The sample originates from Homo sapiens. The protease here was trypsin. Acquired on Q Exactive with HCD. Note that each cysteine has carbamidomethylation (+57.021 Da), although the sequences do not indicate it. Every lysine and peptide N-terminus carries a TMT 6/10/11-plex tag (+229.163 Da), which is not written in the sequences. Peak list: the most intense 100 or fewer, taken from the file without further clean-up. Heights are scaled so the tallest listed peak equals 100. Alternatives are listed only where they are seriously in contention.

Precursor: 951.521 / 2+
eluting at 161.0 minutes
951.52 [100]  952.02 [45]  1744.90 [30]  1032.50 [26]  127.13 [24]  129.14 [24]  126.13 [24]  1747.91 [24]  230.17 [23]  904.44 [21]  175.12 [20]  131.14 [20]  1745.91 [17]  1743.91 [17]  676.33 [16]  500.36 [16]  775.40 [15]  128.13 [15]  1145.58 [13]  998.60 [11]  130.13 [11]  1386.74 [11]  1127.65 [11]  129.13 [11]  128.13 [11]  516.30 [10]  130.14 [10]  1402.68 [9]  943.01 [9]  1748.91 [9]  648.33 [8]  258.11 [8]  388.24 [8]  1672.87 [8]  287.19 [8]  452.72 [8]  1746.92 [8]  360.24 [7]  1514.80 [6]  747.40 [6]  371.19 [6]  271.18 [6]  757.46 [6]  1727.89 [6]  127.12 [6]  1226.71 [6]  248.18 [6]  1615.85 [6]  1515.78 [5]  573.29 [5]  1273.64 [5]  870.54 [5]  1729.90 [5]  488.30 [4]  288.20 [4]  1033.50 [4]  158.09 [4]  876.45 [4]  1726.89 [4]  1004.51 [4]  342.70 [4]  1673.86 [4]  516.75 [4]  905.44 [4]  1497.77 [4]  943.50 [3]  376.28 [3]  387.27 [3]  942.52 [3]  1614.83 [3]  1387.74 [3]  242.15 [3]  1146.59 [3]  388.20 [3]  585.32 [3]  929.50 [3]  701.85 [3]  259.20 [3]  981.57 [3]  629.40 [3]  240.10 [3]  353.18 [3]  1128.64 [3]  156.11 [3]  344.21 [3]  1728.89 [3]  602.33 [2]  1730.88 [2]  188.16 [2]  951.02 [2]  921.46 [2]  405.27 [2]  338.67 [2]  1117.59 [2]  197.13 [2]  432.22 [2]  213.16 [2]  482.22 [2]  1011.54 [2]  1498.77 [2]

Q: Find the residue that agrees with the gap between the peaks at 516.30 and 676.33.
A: Observed 160.03, residue mass 160.03, matched to cysteine (C) with carbamidomethylation.

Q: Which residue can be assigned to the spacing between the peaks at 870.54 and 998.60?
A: For a gap of 128.06, the match is glutamine (Q), with residue mass 128.06.

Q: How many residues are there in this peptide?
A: Peptide length = 14 residues.

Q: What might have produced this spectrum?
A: GTQCVEQIQELVLR (prob. 99%)

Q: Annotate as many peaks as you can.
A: reporter at 126.13, reporter at 127.12, reporter at 127.13, reporter at 128.13, reporter at 128.13, reporter at 129.13, reporter at 129.14, reporter at 130.13, reporter at 130.14, reporter at 131.14, y1-17 at 158.09, y1 at 175.12, int LV at 213.16, tag ion at 230.17, int EQ-18 at 240.10, int QI at 242.15, int EQ at 258.11, a1 at 259.20, y2-17 at 271.18, b1 at 287.19, y2 at 288.20, int EQI-18 at 353.18, a2 at 360.24, int EQI at 371.19, y3 at 387.27, b2 at 388.24, a3 at 488.30, y4 at 500.36, b3 at 516.30, y5 at 629.40, a4 at 648.33, b4 at 676.33, a5 at 747.40, y6 at 757.46, b5 at 775.40, y7 at 870.54, a6 at 876.45, b6 at 904.44, b6 isotope at 905.44, parent-18^2+ at 942.52, parent-17^2+ at 943.01, parent-17^2+ isotope at 943.50, parent^2+ at 951.52, parent^2+ isotope at 952.02, y8-17 at 981.57, y8 at 998.60, a7 at 1004.51, b7 at 1032.50, b7 isotope at 1033.50, a8 at 1117.59, y9 at 1127.65, y9 isotope at 1128.64, b8 at 1145.58, b8 isotope at 1146.59, y10 at 1226.71, b9 at 1273.64, y11 at 1386.74, y11 isotope at 1387.74, b10 at 1402.68, y12 at 1514.80, b11 at 1515.78, b12 at 1614.83, y13 at 1615.85

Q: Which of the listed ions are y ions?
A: y1, y2, y3, y4, y5, y6, y7, y8, y9, y10, y11, y12 and y13.